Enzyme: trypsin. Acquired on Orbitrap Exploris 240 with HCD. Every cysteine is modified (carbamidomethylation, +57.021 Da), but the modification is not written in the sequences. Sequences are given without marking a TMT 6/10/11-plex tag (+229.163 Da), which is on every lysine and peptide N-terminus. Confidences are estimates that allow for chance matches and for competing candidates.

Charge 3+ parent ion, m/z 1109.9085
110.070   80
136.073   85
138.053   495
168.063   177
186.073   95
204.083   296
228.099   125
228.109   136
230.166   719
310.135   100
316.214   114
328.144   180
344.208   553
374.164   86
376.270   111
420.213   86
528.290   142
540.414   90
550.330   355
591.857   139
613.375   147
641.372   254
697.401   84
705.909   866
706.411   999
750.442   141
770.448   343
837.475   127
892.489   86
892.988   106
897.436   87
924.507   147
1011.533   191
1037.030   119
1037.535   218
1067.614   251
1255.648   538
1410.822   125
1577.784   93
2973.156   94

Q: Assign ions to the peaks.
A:
y1: 376.27
y3: 550.33
y5: 750.44
y6: 837.48
y7: 924.51
y8: 1011.53
y10: 1255.65
b1: 344.21
b3: 528.29
b4: 641.37
b7^2: 591.86
b9: 1410.82
b9^2: 705.91
b12^2: 892.49
b15^2: 1037.03
b9-17^2: 697.40
a1: 316.21
a4: 613.38
int(PFE): 374.16
int(PSKLD): 770.45
whole tag: 230.17
b9^2 iso1: 706.41
b12^2 iso1: 892.99
b15^2 iso1: 1037.54

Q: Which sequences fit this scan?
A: NPSLPSKLDPFESSDPFSSSSISSK
Reliability: confident, 99%
Alternatives: none

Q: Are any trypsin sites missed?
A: The chain stayed uncut after K7, which makes 1.

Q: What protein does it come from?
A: Epidermal growth factor receptor substrate 15-like 1 (Eps15l1, Q60902), residues 693 to 717.

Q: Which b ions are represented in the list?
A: b1, b3, b4, b7, b9, b12 and b15.

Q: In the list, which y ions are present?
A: y1, y3, y5, y6, y7, y8 and y10.